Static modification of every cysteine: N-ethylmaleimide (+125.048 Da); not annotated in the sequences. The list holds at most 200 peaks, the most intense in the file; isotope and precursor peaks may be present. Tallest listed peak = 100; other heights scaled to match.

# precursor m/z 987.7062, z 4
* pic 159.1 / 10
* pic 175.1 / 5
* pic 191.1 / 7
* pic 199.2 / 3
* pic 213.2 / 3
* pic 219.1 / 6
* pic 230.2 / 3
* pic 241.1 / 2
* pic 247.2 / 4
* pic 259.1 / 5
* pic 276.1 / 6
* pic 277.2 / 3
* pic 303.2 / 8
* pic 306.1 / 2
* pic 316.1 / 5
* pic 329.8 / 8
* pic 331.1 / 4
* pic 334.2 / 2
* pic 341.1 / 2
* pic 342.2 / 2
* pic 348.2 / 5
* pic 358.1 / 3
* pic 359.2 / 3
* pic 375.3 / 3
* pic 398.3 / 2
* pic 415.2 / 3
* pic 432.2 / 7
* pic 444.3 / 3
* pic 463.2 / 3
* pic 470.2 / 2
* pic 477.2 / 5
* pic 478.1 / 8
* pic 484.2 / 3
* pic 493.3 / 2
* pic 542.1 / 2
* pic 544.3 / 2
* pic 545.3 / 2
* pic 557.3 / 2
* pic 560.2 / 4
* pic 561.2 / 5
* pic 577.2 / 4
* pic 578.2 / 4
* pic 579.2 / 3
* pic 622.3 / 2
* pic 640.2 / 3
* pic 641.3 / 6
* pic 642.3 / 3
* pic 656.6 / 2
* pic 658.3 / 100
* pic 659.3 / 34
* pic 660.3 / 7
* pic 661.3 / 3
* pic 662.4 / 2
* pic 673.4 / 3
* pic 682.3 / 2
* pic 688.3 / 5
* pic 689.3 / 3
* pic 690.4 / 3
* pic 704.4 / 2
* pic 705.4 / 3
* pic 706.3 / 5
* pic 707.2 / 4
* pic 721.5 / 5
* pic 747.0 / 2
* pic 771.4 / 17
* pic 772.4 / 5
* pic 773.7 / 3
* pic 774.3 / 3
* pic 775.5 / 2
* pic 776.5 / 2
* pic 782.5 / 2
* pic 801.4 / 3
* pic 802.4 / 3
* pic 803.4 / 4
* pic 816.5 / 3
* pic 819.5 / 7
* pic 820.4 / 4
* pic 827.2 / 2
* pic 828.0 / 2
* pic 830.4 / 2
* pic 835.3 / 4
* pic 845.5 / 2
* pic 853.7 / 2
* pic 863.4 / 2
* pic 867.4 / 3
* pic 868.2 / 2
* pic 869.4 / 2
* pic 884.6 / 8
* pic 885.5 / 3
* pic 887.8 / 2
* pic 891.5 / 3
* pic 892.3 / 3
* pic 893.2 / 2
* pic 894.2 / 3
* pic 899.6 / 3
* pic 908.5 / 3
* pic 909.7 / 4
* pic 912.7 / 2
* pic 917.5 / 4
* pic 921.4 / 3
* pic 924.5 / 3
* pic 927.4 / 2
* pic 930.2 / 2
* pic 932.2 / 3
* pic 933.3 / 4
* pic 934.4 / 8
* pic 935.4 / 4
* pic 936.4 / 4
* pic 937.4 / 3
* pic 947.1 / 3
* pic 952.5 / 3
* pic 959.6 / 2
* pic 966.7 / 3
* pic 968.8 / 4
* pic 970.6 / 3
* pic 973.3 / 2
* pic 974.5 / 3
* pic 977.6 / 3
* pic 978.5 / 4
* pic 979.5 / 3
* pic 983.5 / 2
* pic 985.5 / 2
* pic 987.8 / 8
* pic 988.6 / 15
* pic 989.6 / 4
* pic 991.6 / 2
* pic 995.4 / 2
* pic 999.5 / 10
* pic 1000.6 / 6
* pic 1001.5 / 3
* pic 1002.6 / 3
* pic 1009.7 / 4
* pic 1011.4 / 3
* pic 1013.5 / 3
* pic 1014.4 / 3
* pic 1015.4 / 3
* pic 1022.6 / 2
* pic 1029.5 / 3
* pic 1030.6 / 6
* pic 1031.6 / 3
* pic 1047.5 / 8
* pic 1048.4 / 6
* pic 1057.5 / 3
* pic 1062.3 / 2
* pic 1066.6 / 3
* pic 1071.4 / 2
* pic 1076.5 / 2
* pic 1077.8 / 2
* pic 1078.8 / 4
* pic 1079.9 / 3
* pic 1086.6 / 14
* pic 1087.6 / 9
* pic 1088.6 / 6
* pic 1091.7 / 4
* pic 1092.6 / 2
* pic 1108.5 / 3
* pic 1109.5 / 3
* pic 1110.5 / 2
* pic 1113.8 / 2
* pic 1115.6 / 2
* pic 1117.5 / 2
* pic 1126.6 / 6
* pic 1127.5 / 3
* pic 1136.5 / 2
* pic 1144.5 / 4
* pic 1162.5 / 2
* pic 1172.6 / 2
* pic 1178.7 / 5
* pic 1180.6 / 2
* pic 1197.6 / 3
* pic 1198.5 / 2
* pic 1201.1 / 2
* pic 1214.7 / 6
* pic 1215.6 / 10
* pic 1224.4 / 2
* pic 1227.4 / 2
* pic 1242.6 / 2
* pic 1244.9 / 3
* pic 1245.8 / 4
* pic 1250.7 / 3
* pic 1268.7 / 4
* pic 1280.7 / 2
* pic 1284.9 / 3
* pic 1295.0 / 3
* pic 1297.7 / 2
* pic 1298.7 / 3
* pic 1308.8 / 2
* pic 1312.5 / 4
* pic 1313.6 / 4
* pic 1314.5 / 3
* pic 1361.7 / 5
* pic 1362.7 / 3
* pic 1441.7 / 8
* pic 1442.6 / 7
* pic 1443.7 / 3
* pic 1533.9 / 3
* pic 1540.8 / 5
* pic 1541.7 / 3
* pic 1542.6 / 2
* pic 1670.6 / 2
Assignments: 175.1 [y1 +R], 303.2 [y2 +Q], 432.2 [y3 +E], 561.2 [y4 +E], 658.3 [y5 +P], 771.4 [y6 +I], 884.6 [y7 +L], 999.5 [y8 +D], 1086.6 [y9 +S], 1214.7 [y10 +Q], 1361.7 [y11 +M[Oxidation]], 219.1 [b2 +AF], 348.2 [b3 +E], 477.2 [b4 +E], 706.3 [b6 +TQ], 934.4 [b8 +ID], 1047.5 [b9 +I], 191.1 [a2], 159.1 [W immonium], 659.3 [y5 M+1], 772.4 [y6 M+1], 885.5 [y7 M+1], 935.4 [b8 M+1], 1000.6 [y8 M+1], 1048.4 [b9 M+1], 1087.6 [y9 M+1], 1362.7 [y11 M+1]
Potential peptides: {"AFEETQIDIPGGGSHGGSTMSLWEVM[Oxidation]QSDLIPEEQR": "75%", "AFEETQIDIPGGGSHGGSTM[Oxidation]SLWEVMQSDLIPEEQR": "20%"}
Too few site-determining ions to place the modification firmly.
From protein: Plectin (PLEC, Q15149)
Protein positions: 3703-3738
Protein's organism: Homo sapiens
Precursor neutral mass: 3946.796 Da

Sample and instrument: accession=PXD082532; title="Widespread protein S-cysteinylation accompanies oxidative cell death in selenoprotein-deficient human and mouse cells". Species listed for the study: Homo sapiens and Mus musculus. Sample details: extract: in-gel tryptic digest. Protease: trypsin. How were the spectra acquired? On Orbitrap Fusion Lumos, using HCD. Low-resolution MS/MS; allow 0.5 m/z on fragment masses.